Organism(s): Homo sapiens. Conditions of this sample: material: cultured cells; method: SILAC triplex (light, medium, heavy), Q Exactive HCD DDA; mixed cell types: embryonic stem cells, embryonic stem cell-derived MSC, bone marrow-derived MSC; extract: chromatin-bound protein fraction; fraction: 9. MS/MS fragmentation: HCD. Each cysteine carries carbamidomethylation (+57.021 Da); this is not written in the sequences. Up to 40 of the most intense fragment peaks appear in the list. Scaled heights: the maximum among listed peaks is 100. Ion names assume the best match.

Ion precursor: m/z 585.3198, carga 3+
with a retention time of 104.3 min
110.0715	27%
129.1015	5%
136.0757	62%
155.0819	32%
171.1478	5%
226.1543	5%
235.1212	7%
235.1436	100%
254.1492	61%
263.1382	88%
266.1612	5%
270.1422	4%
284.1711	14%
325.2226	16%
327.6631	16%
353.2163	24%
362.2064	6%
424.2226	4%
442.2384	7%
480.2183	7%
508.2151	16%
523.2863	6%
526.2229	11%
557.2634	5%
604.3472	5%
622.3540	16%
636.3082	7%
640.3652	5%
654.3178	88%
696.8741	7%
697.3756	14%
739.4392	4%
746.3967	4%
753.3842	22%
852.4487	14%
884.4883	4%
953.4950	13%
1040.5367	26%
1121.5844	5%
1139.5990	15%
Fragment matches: 110.0715 = Imm-H; 129.1015 = y1-H2O; 136.0757 = Imm-Y; 155.0819 = PG internal; 235.1436 = a2; 254.1492 = VPG internal; 263.1382 = b2; 266.1612 = y2-H2O; 284.1711 = y2; 327.6631 = y6 2+; 353.2163 = VPGV internal; 362.2064 = b3; 424.2226 = y4-H2O; 442.2384 = y4; 508.2151 = PDSAH internal; 557.2634 = y5; 636.3082 = y6-H2O; 654.3178 = y6; 696.8741 = y14 2+; 753.3842 = y7; 852.4487 = y8; 884.4883 = b9-H2O; 953.4950 = y9; 1040.5367 = y10; 1121.5844 = y11-H2O; 1139.5990 = y11
Leading candidate: VYVPGVVSTVVPDSAHK
ID confidence: confident, 99%
Calculated monoisotopic mass: 1752.9410 Da | Precursor mass error: -2.0 ppm | Matched intensity: 86% | Backbone bonds with an ion: 11 of 16 | Organism: Homo sapiens | Measured neutral mass: 1752.938 Da